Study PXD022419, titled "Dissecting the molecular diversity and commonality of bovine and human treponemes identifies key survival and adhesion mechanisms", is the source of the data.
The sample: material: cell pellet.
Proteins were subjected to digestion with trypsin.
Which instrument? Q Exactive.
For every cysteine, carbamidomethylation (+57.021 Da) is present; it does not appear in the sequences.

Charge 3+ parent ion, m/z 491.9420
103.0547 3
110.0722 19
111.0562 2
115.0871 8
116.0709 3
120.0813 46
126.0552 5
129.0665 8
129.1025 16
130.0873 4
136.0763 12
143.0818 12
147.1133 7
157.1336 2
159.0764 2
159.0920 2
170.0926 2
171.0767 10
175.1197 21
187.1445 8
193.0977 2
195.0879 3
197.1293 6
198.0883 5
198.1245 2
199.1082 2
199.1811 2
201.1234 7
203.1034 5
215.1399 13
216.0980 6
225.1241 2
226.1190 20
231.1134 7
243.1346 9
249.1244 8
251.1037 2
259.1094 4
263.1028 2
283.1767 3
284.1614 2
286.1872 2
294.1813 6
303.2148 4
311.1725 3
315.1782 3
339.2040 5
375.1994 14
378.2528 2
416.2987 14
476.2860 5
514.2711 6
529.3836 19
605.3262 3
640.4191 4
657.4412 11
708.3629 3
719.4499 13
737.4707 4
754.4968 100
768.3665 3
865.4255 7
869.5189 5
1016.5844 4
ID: NTLEFDPQILKR
Posterior probability: 0.99
Chemical formula: C66H108N18O20
Explained intensity: 58%
Precursor neutral mass: 1472.804 Da
Fragment ions: y(1) 175.1197; y(2) 303.2148; y(3) 416.2987; y(4) 529.3836; y(5) 657.4412; y(6) 754.4968; y(7) 869.5189; y(8) 1016.5844; b(2) 216.0980; y(2)-NH3 286.1872; y(5)-NH3 640.4191; y(6)-NH3 737.4707; b(2)-H2O 198.0883; b(3)-H2O 311.1725; TL-CO internal 187.1445; TL-H2O internal 197.1293; PQ-CO internal 198.1245; TL internal 215.1399; LE-H2O internal 225.1241; PQ internal 226.1190; LE internal 243.1346; FD internal 263.1028; PQI internal 339.2040; imm(F) 120.0813